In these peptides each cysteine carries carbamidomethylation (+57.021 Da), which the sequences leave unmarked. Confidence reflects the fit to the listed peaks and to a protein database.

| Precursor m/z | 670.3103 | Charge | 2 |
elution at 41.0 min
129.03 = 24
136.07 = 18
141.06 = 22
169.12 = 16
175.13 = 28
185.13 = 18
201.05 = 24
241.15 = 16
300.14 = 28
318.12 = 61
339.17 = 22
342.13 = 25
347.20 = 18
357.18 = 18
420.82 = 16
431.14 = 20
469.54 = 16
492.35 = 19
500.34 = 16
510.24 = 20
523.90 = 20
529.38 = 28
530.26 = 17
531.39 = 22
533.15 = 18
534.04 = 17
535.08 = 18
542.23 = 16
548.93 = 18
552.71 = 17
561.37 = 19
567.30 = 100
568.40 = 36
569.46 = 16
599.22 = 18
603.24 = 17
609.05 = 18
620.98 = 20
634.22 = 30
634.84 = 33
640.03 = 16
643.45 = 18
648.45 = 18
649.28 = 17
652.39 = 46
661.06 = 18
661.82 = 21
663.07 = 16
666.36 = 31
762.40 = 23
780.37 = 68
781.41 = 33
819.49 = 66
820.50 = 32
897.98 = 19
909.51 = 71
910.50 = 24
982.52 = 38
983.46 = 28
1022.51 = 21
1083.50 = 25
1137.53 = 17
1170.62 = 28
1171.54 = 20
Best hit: N(deam)SDLENVGYTAR
Match confidence: firm
Competing matches: none in contention
Modified residues: deamidation on N1; Elemental formula: C55H86N16O23; Precursor error: +0.7 ppm; Backbone bonds with an ion: 8 of 11; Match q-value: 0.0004; Observed mass: 1338.606 Da; Residues whose order the peaks leave open: N1-S2, T10-R12
What each peak is: 136.07 -> imm Y, 175.13 -> y1 or a2, 185.13 -> b2-H2O, 300.14 -> b3-H2O, 318.12 -> b3, 347.20 -> y3, 431.14 -> b4, 510.24 -> y4, 542.23 -> b5-H2O, 567.30 -> y5, 568.40 -> y5 13C, 666.36 -> y6, 762.40 -> y7-H2O, 780.37 -> y7, 781.41 -> y7 13C, 909.51 -> y8, 910.50 -> y8 13C, 1022.51 -> y9, 1137.53 -> y10

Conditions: Enzyme: trypsin. Data were collected with HCD fragmentation on Orbitrap Fusion. Fragment masses are of low resolution, good to about 0.5 m/z.